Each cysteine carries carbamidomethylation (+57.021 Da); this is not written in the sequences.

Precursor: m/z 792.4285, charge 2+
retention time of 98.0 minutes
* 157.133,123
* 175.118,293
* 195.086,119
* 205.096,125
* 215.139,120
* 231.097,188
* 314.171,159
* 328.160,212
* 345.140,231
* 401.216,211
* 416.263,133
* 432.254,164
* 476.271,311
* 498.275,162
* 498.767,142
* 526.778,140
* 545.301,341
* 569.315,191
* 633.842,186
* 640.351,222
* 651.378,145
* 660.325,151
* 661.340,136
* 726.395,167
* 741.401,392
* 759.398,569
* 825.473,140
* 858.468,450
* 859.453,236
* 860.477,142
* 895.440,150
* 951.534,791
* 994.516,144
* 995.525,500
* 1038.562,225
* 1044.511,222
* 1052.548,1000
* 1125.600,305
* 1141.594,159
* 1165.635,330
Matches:
- FGLTLGHVVDEIQR | almost certain
Mods: none
Theoretical neutral mass: 1582.8467 Da
Share of listed intensity explained: 56%
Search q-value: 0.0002
Organism: Homo sapiens
Measured neutral mass: 1582.842 Da
Stretches of unproven order: F1-G2, I12-Q13
Peaks accounted for:
| m/z | ion |
|---|---|
| 175.118 | y1 |
| 195.086 | int. GH |
| 205.096 | b2 |
| 215.139 | int. LT |
| 314.171 | int. VVD |
| 401.216 | b4-H2O |
| 416.263 | y3 |
| 498.275 | y8++ |
| 526.778 | y9++ |
| 545.301 | y4 |
| 633.842 | y11++ |
| 660.325 | y5 |
| 726.395 | b7 |
| 741.401 | y6-H2O |
| 759.398 | y6 |
| 825.473 | b8 |
| 858.468 | y7 |
| 995.525 | y8 |
| 1052.548 | y9 |
| 1165.635 | y10 |

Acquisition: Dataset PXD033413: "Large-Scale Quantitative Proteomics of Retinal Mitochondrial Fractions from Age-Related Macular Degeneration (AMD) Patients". Origin (species): Homo sapiens. The sample: material: retinal pigment epithelium, organelle-enriched fraction; clinical group: early AMD (Minnesota Grading System stage 2). The enzyme used for digestion was trypsin. The experiment used Orbitrap Fusion Lumos as its mass spectrometer.